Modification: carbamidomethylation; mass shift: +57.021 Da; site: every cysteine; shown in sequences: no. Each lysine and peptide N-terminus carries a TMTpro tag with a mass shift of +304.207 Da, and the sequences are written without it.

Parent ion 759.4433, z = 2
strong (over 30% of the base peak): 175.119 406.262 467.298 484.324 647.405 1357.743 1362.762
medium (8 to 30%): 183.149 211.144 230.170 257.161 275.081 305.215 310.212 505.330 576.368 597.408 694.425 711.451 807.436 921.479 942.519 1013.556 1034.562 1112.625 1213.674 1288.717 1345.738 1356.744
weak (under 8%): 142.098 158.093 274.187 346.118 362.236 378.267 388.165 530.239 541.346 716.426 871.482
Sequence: TVAACNLPIVR [confident]
PTMs: only the fixed ones | Calculated monoisotopic mass: 1516.8720 Da | Share of listed intensity explained: 66% | Cleavages seen: 9 of 10 | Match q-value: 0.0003 | Protein: Protein AMBP (AMBP, P02760) | Position in protein: 283-293 | Protein's organism: Homo sapiens | Neutral mass: 1516.872 Da | Residues whose order the peaks leave open: P8-I9
Fragment annotation: 158.093 y1-NH3 | 175.119 y1 | 183.149 int LP-CO | 211.144 int LP | 257.161 y2-NH3 | 274.187 y2 | 275.081 int CN | 305.215 cleaved tag | 310.212 int PIV | 346.118 int ACN | 378.267 a1 | 388.165 int CNL | 406.262 b1 | 467.298 y4-NH3 | 484.324 y4 | 505.330 b2 | 576.368 b3 | 597.408 y5 | 647.405 b4 | 694.425 y6-NH3 | 711.451 y6 | 807.436 b5 | 871.482 y7 | 921.479 b6 | 942.519 y8 | 1013.556 y9 | 1034.562 b7 | 1112.625 y10

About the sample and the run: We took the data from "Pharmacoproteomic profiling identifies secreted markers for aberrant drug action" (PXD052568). The sample is from Homo sapiens. Proteolysis was carried out with trypsin.